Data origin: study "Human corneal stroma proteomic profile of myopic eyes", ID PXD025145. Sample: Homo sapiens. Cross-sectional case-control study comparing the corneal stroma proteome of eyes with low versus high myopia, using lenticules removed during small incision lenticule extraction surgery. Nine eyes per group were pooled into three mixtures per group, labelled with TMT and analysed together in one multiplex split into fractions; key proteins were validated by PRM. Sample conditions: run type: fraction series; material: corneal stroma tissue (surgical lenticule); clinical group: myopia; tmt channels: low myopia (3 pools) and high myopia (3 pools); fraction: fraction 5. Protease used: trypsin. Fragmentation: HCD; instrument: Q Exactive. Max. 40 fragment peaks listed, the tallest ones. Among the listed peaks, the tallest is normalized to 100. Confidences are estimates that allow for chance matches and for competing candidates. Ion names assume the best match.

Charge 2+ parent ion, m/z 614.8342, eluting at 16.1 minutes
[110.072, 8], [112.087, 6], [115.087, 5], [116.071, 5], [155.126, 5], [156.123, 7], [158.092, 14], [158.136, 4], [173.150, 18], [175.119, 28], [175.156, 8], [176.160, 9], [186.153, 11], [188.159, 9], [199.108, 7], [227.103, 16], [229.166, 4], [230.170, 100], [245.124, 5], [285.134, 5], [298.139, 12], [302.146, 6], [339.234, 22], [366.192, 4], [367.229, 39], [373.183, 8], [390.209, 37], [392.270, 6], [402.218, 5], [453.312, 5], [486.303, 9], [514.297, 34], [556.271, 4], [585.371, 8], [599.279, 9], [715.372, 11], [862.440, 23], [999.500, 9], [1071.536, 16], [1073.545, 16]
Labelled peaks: 175.12 -> y1 +R; 390.21 -> y4 +AGS; 715.37 -> y7 +VPE; 862.44 -> y8 +F; 367.23 -> b1 +[TMT6plex]-H; 514.30 -> b2 +F; 158.09 -> y1-NH3; 245.12 -> y2-NH3; 302.15 -> y3-NH3; 373.18 -> y4-NH3; 599.28 -> y6-NH3; 339.23 -> a1; 486.30 -> a2; 585.37 -> a3; 199.11 -> internal-PE-CO; 227.10 -> internal-PE; 298.14 -> internal-PEA; 110.07 -> imm H; 112.09 -> imm R-NH3; 230.17 -> tag ion
Possible peptides:
1) [TMT6plex]-HFVPEAGSR: very high, 98%
Explained intensity: 72%
Backbone bonds with an ion: 4 of 8
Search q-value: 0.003
Taxon: Homo sapiens
Termini: one end was not made by the enzyme
Residues the ladder does not order: V3-E5, A6-S8